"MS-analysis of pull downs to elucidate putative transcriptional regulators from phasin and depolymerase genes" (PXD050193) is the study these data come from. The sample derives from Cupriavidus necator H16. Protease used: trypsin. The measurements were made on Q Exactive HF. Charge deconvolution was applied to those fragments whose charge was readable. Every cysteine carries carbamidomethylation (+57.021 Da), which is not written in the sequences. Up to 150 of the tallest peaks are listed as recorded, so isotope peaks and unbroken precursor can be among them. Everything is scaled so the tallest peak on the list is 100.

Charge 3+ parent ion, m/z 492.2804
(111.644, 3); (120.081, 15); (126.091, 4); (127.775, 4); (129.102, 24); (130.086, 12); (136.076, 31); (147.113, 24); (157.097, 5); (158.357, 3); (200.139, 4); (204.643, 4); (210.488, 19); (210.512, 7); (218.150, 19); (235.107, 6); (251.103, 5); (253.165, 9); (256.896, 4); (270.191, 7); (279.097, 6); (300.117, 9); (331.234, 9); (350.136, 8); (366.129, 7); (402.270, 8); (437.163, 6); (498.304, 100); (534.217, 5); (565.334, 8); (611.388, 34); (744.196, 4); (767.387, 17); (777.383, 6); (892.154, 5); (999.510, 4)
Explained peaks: b4 (498.304); b5 (611.388); imm Y (136.076); y1 (147.113); y1-H2O (129.102); y2 (218.150); y7 (767.387); y1-NH3 (130.086); b2-NH3 (253.165); internal-PSD (300.117); y3 (331.234); internal-DYA (350.136); y4 (402.270); y5 (565.334); internal-SDY (366.129); b2 (270.191); internal-DY (279.097); internal-SDYA (437.163); internal-YA (235.107); internal-PSDYA (534.217); internal-DY-CO (251.103); y2-H2O (200.139)
ID: IRLDLPSDYAIAK
Estimated probability: 99%
Calculated mass: 1473.8191 Da; Mass error: +0.2 ppm; Neutral mass: 1473.819 Da